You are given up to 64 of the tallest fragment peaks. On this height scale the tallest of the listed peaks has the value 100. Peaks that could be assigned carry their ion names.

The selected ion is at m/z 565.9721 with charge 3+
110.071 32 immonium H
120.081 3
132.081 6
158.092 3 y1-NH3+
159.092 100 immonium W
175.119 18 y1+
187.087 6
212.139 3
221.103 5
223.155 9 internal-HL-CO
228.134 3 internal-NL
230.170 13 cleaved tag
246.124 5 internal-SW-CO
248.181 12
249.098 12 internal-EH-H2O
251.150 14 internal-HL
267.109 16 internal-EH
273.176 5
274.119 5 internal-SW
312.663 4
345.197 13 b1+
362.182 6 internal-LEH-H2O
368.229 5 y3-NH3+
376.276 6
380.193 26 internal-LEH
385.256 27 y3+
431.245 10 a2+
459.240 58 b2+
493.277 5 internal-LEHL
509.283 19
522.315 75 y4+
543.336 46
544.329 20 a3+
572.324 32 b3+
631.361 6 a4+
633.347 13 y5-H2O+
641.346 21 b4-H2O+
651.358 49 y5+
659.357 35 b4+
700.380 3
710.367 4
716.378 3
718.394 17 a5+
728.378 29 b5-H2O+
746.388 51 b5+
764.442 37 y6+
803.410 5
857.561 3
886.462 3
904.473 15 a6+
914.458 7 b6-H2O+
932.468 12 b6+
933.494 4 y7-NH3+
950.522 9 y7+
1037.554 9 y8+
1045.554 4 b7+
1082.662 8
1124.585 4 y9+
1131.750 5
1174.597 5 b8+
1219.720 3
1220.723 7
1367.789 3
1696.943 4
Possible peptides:
1. (tmt)-DNLSSWLEHLPR (prob. 99%)
Precursor error: +0.1 ppm
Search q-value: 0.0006
Protein: Envoplakin (EVPL, Q92817)

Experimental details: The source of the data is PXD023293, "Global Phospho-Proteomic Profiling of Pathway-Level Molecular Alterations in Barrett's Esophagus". The biological source of the sample is Homo sapiens. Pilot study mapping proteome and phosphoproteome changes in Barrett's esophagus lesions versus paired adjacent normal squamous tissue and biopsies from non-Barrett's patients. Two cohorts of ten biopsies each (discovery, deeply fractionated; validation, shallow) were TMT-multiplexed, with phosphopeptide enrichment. Sample conditions: material: esophageal biopsy; multiplexed: Barrett's esophagus, paired adjacent normal and non-Barrett's control biopsies. Cleaved with trypsin. Measured on Q Exactive HF-X. The peak lists were processed by MaxQuant, which moves fragments of known charge to their 1+ m/z.